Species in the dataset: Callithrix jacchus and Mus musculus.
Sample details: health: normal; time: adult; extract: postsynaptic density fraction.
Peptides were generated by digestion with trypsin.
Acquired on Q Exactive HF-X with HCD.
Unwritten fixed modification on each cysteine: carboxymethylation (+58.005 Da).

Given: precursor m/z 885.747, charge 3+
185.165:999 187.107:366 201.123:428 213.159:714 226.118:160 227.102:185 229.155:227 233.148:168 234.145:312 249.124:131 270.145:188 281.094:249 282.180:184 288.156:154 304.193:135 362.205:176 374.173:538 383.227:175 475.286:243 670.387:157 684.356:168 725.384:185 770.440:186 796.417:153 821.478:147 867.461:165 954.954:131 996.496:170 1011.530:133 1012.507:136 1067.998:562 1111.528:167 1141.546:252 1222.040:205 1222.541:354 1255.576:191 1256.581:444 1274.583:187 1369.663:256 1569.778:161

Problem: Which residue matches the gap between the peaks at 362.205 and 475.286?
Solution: Measured gap 113.081 versus residue mass 113.084: a match to leucine or isoleucine (L/I).

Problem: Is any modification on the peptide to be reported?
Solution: No modification to report.

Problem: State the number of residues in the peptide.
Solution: Residues: 23.

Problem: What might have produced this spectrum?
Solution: VICFPEYTGANKYDEAASYIQSK
Confidence: very strong, 99%

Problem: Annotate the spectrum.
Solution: [(185.165, "a2"), (213.159, "b2"), (227.102, "int PE"), (234.145, "y2"), (362.205, "y3"), (374.173, "b3"), (475.286, "y4"), (725.384, "y6"), (796.417, "y7"), (867.461, "y8"), (954.954, "y17^2+"), (996.496, "y9"), (1067.998, "y19^2+"), (1111.528, "y10"), (1141.546, "y20^2+"), (1222.040, "y21^2+"), (1222.541, "y21^2+ isotope"), (1256.581, "y11-H2O"), (1274.583, "y11"), (1569.778, "y14-H2O")]

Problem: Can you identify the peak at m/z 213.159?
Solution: m/z 213.159, ion b2, the first 2 residues (VI), charge 1+.

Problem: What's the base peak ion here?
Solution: The peak at m/z 185.165 is the ion a2, which here means the first 2 residues (VI), charge 1+, minus CO.

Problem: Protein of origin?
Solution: Guanine nucleotide-binding protein G(i) subunit alpha-2 (GNAI2, F6ZZK3, Callithrix jacchus), residues 285 to 307.